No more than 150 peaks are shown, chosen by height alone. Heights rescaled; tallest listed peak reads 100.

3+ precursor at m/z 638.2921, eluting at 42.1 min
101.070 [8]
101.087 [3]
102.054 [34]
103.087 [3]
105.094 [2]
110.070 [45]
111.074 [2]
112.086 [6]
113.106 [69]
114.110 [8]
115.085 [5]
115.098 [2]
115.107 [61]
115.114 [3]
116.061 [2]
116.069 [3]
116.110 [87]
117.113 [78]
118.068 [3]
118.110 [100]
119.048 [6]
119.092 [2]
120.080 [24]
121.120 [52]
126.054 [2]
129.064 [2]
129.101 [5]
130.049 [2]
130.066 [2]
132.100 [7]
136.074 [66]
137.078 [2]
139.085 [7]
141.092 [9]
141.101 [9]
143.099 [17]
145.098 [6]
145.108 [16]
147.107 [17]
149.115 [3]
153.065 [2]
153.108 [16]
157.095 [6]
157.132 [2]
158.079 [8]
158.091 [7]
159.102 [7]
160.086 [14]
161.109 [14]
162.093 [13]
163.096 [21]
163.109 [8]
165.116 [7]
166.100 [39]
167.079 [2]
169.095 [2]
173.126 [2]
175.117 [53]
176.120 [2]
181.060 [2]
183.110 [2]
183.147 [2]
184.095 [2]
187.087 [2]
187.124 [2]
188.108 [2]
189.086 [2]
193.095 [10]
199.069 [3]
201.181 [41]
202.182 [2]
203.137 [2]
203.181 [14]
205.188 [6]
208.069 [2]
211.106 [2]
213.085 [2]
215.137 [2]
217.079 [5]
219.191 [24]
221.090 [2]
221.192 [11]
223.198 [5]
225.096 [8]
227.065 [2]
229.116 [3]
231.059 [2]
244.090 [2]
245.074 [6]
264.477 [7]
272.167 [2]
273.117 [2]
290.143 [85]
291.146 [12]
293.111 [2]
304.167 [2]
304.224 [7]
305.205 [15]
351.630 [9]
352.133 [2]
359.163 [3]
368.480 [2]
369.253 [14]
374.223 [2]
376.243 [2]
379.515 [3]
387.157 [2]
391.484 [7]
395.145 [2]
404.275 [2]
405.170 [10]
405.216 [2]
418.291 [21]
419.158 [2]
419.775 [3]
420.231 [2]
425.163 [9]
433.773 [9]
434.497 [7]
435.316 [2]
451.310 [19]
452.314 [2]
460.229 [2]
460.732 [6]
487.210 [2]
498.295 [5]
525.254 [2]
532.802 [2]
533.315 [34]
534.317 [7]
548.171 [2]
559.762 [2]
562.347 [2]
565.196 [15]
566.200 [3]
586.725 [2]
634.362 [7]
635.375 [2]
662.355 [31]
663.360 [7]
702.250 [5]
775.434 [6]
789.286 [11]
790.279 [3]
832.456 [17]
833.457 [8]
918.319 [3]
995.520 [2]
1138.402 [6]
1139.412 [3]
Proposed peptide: [+304.2054]-LDELGYESHC[+57.0215]N[+0.9840]DR - 99%
Mods: an iTRAQ 8-plex tag on the N-terminus, carbamidomethylation on C10 and deamidation on N11; Chemical formula: C72[13C]7H121N22[15N]O30S; Calculated mass: 1911.8576 Da; Cleavages seen: 12 of 12; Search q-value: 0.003; Protein match: GH06435p (Dmel\CG5089, Q8T0U2); Position in protein: 88-100; Organism: Drosophila melanogaster
Peak annotations: 102.054 = imm. E; 110.070 = imm. H; 111.074 = imm. H M+1; 112.086 = imm. R-NH3; 113.106 = reporter ion; 114.110 = reporter ion; 115.107 = reporter ion; 115.114 = reporter ion; 116.110 = reporter ion; 117.113 = reporter ion; 118.110 = reporter ion; 121.120 = reporter ion; 136.074 = imm. Y; 137.078 = imm. Y M+1; 158.091 = y1-NH3; 175.117 = y1; 176.120 = y1 M+1; 189.086 = internal-ES-CO; 193.095 = internal-GY-CO; 199.069 = internal-ES-H2O; 217.079 = internal-ES; 221.090 = internal-GY; 225.096 = internal-SH; 227.065 = internal-DE-H2O; 231.059 = internal-N[+0.9840]D; 245.074 = internal-DE; 273.117 = y2-NH3; 290.143 = y2; 291.146 = y2 M+1; 293.111 = internal-YE; 351.630 = y5++; 352.133 = y5++ M+1; 387.157 = y3-H2O; 395.145 = y6++; 405.170 = y3; 418.291 = b1; 533.315 = b2; 534.317 = b2 M+1; 548.171 = y4-NH3; 565.196 = y4; 566.200 = y4 M+1; 634.362 = a3; 662.355 = b3; 663.360 = b3 M+1; 702.250 = y5; 775.434 = b4; 789.286 = y6; 832.456 = b5; 833.457 = b5 M+1; 918.319 = y7; 995.520 = b6; 1138.402 = y9; 1139.412 = y9 M+1

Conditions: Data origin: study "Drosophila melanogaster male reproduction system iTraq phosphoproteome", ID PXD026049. The sample under study is from Drosophila melanogaster. Male reproductive systems (testis, accessory gland, ejaculatory duct and bulb) dissected; proteins extracted, digested, iTRAQ-labelled, phosphopeptides enriched with TiO2; LC-MS/MS on Q Exactive HF. Sample conditions: material: male reproductive system (testis, accessory gland, ejaculatory duct, ejaculatory bulb); extract: TiO2 phosphopeptide enrichment; mixed conditions: Wolbachia wMel-infected and uninfected males, 3 replicates each. Protein cleavage by trypsin. Data were collected with HCD fragmentation on Q Exactive HF.